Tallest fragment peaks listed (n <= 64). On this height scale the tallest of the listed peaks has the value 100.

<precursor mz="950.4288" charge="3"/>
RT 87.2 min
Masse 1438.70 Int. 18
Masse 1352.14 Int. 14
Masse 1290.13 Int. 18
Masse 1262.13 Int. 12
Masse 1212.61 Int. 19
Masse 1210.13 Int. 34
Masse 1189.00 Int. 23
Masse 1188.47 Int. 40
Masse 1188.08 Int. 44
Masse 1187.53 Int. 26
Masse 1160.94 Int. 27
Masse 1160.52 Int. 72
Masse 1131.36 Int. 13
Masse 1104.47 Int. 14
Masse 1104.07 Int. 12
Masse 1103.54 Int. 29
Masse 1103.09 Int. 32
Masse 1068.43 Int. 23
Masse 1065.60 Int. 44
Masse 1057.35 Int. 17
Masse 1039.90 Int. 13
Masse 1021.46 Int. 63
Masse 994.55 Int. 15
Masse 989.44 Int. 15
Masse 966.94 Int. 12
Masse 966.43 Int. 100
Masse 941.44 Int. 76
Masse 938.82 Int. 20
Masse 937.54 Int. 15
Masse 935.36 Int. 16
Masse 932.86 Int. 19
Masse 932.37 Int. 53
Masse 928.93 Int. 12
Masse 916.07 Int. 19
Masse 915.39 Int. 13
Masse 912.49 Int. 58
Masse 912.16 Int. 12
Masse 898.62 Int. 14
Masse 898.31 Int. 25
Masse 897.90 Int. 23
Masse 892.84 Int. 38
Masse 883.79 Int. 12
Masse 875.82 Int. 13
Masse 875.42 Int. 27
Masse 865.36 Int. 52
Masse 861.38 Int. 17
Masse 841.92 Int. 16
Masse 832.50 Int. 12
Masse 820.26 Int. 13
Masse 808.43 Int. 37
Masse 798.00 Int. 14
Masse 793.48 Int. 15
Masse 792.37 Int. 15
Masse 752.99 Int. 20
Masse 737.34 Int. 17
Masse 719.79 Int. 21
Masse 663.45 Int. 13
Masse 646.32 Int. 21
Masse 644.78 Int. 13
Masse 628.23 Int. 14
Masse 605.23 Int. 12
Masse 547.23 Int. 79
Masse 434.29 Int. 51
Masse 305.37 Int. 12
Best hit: GVNC[Carbamidomethyl]VDYFAGGDRPYLVTGADDNM[Oxidation]VK [0.99]
PTMs: carbamidomethylation on C4 and oxidation on M24
Theoretical neutral mass: 2848.2796 Da
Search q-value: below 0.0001
Organism: Prymnesium parvum
Precursor neutral mass: 2848.265 Da
Assignments: b6-NH3 or b12^2 = 628.23, y13^2 = 719.79, y6 = 737.34, y14^2 = 798.00, y7 or b7 = 808.43, y8 = 865.36, b16^2 = 892.84, y24^3 = 898.62, y17^2 = 912.49, b8-H2O = 937.54, y9 = 966.43, y19^2 or b19^2 = 1021.46, b20^2 = 1057.35, y10 = 1065.60, y20^2 = 1103.09, y21^2 = 1160.52, y22^2 = 1210.13, y23^2 = 1290.13, b25^2 = 1352.14, y13 = 1438.70

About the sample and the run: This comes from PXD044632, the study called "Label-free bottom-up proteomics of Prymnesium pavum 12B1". Source species: Prymnesium parvum. Experimental condition: strain: 12B1; material: lyophilized cell pellet; extract: tryptic peptides (urea/SDS lysate). Proteins were proteolysed with trypsin. Acquisition details: instrument Orbitrap Fusion, fragmentation CID. The fragment scans are low resolution (about ±0.5 m/z).